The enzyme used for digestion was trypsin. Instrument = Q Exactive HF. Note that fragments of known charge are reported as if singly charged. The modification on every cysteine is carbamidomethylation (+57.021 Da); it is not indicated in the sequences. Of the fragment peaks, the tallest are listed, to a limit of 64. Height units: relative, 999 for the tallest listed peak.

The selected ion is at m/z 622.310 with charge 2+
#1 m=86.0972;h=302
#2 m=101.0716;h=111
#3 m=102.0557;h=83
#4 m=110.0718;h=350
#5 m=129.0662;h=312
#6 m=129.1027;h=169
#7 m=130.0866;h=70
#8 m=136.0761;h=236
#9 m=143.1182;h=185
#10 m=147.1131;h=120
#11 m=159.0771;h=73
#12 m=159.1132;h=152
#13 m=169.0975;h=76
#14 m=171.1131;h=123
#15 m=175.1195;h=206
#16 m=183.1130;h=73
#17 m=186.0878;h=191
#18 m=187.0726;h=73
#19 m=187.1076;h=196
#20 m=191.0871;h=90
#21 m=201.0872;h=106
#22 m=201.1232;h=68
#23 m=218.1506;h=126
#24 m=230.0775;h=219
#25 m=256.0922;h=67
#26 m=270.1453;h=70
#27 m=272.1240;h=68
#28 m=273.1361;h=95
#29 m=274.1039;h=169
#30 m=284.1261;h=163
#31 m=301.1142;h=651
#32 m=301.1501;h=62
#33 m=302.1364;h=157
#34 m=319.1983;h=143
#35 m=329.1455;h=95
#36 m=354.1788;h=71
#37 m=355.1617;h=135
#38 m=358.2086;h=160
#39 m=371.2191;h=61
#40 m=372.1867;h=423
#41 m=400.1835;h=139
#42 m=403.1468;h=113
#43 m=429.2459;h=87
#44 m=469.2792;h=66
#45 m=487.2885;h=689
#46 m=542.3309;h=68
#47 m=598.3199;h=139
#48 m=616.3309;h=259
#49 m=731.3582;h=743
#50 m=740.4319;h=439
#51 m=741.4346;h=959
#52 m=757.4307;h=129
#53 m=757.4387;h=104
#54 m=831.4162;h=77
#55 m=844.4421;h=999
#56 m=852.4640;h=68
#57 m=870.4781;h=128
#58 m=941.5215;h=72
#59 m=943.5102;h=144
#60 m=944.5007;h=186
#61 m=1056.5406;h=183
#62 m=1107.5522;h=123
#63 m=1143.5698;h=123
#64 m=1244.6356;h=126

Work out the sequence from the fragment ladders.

With m/z 622.310 and charge 2+, the precursor has a neutral mass of 1242.605 Da.

We read the y series from the C-terminus, starting from water plus a proton (19.018):
y1 147.1131: +128.0953 = K
y2 218.1506: +71.0375 = A
y3 319.1983: +101.0477 = T
y5 487.2885: +168.0902 = a gap that may be A + P (this step gives no order)
y6 616.3309: +129.0424 = E
y7 731.3582: +115.0273 = D
y8 844.4421: +113.0839 = L/I
y9 943.5102: +99.0681 = V
Beyond the last y ion, up to the whole peptide (MH+): 300.10 = a gap that may be H + Y, or N + W (this step gives no order)

b-ion series, N-terminus onward, starting at 1.007 (a proton):
b ion 129.0662: +128.0589 = a gap that may be Q, or A + G (this step gives no order)
b ion 186.0878: +57.0216 = G
b ion 301.1142: +115.0264 = D
b ion 400.1835: +99.0693 = V

These steps get as far as (128.0589 Da)GDVLDE(168.0902 Da)TAK, leaving the gaps open. Leu and Ile weigh the same, so both are written L.

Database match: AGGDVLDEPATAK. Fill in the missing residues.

AG weighs 128.059, for the gap of 128.0589.
PA weighs 168.090, for the gap of 168.0902.
The peptide's calculated mass is 1242.609 Da.

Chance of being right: 99%
Interpreted peaks: 844.4421 = y8, 731.3582 = y7, 487.2885 = y5, 301.1142 = b4, 372.1867 = a5, 129.0662 = b2, 86.0972 = imm L/I, 616.3309 = y6, 230.0775 = int(GGD), 186.0878 = b3, 129.1027 = y1-18, 943.5102 = y9, 319.1983 = y3, 400.1835 = b5, 598.3199 = y6-18, 218.1506 = y2, 147.1131 = y1, 101.0716 = a2, 329.1455 = int(GGDV), 102.0557 = imm E, 169.0975 = int(PA), 130.0866 = y1-17, 270.1453 = int(PAT), 272.1240 = int(GDV), 201.1232 = y2-17, 469.2792 = y5-18